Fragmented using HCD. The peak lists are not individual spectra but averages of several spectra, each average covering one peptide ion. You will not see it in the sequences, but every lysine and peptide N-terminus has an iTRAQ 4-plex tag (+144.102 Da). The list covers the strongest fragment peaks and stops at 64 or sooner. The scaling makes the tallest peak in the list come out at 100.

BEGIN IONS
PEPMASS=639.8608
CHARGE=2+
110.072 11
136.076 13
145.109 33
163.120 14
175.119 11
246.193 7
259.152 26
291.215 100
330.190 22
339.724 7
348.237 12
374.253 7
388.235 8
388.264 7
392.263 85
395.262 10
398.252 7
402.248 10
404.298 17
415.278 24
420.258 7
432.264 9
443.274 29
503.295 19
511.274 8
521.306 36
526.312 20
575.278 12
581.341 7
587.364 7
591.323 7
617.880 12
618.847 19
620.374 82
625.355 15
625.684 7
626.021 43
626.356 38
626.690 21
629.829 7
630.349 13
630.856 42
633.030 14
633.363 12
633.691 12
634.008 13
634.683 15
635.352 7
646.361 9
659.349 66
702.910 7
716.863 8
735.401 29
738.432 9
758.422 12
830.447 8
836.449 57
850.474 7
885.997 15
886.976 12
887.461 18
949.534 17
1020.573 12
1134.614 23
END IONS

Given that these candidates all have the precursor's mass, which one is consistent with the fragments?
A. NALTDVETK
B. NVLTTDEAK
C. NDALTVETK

NALTDVETK (A). b and y ion matches: 14 for A, 3 for B and 9 for C.

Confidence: very high
Fragment annotation:
ion	m/z
cleaved tag	145.109
b1	259.152
y1	291.215
b2	330.190
y2-H2O	374.253
y2	392.263
a3	415.278
b3	443.274
y3-H2O	503.295
y3	521.306
b4-H2O	526.312
y4	620.374
precursor-H2O²⁺	630.856
b5	659.349
y5	735.401
b6	758.422
y6	836.449
b7	887.461
y7	949.534
y8	1020.573